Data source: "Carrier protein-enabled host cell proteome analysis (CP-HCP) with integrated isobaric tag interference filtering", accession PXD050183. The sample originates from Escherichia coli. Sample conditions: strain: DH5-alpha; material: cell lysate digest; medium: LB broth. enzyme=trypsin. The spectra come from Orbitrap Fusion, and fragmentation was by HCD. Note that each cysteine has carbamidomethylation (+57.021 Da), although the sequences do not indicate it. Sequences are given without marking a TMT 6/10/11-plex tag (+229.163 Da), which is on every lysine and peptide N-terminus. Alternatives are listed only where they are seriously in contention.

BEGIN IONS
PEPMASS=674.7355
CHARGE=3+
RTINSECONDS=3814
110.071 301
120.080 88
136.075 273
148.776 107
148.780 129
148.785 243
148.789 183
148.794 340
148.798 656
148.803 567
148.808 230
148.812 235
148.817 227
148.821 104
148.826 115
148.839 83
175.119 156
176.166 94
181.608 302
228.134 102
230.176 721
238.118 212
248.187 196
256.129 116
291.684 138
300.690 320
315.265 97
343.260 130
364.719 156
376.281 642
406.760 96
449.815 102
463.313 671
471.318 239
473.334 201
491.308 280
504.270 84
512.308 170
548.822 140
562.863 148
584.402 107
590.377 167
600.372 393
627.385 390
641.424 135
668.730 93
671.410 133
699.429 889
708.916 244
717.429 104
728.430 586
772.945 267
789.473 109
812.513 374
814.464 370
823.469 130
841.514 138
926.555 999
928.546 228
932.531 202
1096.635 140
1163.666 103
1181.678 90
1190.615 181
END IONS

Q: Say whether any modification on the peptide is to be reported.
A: No, there is none to report.

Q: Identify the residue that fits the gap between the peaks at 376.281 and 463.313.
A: Spacing 87.032 -> serine (S), residue mass 87.032.

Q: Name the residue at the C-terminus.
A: Lysine, symbol K.

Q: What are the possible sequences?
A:
- IQIDINPASIGAHSK [0.99]

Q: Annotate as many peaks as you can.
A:
- imm. H, 110.071
- int. IN, 228.134
- int. PAS-H2O, 238.118
- int. PAS, 256.129
- y3-H2O++, 291.684
- y3++, 300.690
- a1, 315.265
- b1, 343.260
- y5++, 364.719
- y1, 376.281
- y2, 463.313
- b2, 471.318
- y9++, 548.822
- b3, 584.402
- y3, 600.372
- p-H2O+++, 668.730
- y4, 671.410
- b4, 699.429
- y5, 728.430
- b5, 812.513
- y6, 841.514
- b6, 926.555
- y7, 928.546
- y9, 1096.635
- b9-H2O, 1163.666
- b9, 1181.678

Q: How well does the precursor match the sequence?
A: theoretical_mz=674.7298; error=+8.5 ppm.

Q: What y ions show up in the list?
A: y1, y2, y3, y4, y5, y6, y7 and y9.

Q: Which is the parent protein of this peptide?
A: Pyruvate dehydrogenase [ubiquinone] (poxB, P07003), residues 289 to 303.